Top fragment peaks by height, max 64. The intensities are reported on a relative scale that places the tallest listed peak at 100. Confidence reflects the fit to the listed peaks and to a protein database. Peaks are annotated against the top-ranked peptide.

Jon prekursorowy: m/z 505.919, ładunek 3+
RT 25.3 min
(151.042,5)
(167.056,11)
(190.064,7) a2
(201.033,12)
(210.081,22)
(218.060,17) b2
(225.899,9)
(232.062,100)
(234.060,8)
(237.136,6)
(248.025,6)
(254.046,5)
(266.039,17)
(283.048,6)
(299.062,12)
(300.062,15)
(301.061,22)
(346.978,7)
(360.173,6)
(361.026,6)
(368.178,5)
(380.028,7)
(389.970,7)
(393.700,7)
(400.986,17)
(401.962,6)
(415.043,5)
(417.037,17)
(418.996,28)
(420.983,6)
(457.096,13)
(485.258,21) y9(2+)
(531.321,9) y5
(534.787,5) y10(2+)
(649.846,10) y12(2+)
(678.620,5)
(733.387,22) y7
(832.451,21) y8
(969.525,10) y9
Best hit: GC[Carbamidomethyl]VMVHVSDVASVR (strong)
Molecular formula: C62H106N20O20S2
Monoisotopic mass: 1514.7334 Da
Matched intensity: 24%
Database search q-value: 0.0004
Observed mass: 1514.735 Da

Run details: The study profiles lysine acetylation across the proteome of the Acinetobacter baumannii phage vB_AbaM_DLP3. It compares purified phage particles with phage-infected host cells sampled 15 minutes after infection, and tests several protein solubilisation methods (urea, RapiGest, deoxycholate) to improve coverage. Proteins were cut into peptides with trypsin. The peptide ions were fragmented by HCD; the mass spectrometer was Q Exactive HF.